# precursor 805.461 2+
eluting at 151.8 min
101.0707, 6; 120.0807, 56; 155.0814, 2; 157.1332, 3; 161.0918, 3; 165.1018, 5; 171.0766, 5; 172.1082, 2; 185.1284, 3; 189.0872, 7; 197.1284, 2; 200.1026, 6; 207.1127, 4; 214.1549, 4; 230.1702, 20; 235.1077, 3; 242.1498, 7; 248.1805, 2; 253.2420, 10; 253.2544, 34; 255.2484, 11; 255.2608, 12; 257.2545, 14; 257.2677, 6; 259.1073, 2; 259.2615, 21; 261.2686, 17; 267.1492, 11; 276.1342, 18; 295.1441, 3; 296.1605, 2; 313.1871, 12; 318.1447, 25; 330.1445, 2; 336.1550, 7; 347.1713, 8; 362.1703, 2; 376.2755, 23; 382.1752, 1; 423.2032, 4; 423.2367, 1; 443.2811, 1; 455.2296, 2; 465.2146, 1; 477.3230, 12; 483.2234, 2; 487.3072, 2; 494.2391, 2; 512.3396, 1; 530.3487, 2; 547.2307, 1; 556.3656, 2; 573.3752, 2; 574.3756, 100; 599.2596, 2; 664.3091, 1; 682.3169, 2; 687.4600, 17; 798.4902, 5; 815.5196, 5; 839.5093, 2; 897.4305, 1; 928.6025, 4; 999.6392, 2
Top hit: TSFFQALQIPTK(tmt)
Confidence: confident, 99%
Modifications: a TMT 6/10/11-plex tag on K12
Elemental formula: C73[13C]4H121N16[15N]O20
Monoisotopic mass: 1608.9078 Da
Neutral mass: 1608.907 Da
Order not shown by the fragments: T1-S2
Peak annotations: 376.28 is y1+, 477.32 is y2+, 574.38 is y3+, 687.46 is y4+, 815.52 is y5+, 928.60 is y6+, 999.64 is y7+, 189.09 is b2+, 336.16 is b3+, 483.22 is b4+, 682.32 is b6+, 556.37 is y3-H2O+, 798.49 is y5-NH3+, 171.08 is b2-H2O+, 318.14 is b3-H2O+, 465.21 is b4-H2O+, 664.31 is b6-H2O+, 161.09 is a2+, 455.23 is a4+, 157.13 is AL-CO internal, 172.11 is QA-CO internal, 185.13 is AL internal, 200.10 is QA internal, 207.11 is SF-CO internal, 214.15 is LQ-CO internal, 235.11 is SF internal, 242.15 is LQ internal, 267.15 is FF-CO internal, 276.13 is FQ internal, 295.14 is FF internal, 313.19 is QAL internal, 347.17 is FQA internal, 382.18 is SFF internal, 423.20 is FFQ internal, 494.24 is FFQA internal, 101.07 is imm. Q, 120.08 is imm. F, 230.17 is whole tag

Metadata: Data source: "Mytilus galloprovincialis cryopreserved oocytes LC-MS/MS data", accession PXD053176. The sample analysed here came from Mytilus galloprovincialis. Proteolysis: trypsin. Mass spectrometer used: LTQ Orbitrap Elite.